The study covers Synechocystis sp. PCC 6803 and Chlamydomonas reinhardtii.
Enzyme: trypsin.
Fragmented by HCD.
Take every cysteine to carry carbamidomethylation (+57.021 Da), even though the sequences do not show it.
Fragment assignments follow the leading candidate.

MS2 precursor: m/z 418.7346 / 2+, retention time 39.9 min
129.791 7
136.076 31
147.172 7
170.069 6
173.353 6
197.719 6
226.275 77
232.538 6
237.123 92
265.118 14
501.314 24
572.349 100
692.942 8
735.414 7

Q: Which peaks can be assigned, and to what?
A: 501.314 [y(4)] | 572.349 [y(5) +A] | 735.414 [y(6) +Y] | 265.118 [b(2) +TY] | 237.123 [a(2)] | 136.076 [imm. Y]

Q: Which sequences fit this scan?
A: TYANLVR, probability 0.95

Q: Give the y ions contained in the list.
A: y4, y5 and y6.

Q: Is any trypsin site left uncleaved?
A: None present.

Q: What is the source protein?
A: Uncharacterized protein (CHLRE_17g744147v5, A0A2K3CS00, Chlamydomonas reinhardtii), residues 620 to 626.

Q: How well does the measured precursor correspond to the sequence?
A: The calculated m/z equals 418.7349; accordingly, the error equals -0.7 ppm.